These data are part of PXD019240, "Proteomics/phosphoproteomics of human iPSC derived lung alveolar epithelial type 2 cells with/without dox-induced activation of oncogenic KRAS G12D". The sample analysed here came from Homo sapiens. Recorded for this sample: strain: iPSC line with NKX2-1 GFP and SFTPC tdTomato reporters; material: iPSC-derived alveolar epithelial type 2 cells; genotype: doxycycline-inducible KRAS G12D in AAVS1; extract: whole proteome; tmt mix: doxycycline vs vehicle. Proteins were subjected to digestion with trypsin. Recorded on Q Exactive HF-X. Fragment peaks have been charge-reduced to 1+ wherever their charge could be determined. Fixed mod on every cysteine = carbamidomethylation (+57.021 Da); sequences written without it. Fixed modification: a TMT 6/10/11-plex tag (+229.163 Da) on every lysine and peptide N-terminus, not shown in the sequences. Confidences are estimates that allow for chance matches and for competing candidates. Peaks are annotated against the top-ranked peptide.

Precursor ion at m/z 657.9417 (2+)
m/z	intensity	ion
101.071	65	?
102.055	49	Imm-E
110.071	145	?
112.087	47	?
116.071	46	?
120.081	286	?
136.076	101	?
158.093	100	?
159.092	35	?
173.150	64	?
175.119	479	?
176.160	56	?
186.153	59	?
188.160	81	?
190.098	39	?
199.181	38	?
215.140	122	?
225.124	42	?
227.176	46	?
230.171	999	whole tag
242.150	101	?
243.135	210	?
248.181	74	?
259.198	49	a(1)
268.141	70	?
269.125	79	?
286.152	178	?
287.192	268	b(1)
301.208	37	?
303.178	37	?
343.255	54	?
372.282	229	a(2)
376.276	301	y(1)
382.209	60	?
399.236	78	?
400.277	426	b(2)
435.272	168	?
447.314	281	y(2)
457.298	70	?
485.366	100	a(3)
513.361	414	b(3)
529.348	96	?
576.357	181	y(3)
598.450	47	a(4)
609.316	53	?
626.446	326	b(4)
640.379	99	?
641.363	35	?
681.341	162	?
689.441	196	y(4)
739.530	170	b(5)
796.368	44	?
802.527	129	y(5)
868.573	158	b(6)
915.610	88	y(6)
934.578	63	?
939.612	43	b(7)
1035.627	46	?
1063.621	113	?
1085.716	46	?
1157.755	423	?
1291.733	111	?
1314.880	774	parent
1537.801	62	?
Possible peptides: {"GLLLLEAK": "99%"}
Mods: only the fixed ones
Formula: C56[13C]8H113N11[15N]2O15
Calculated monoisotopic mass: 1313.8688 Da
Mass error: +0.0 ppm
Backbone bonds with an ion: 7 of 7
Taxon: Homo sapiens
Residues whose order the peaks leave open: none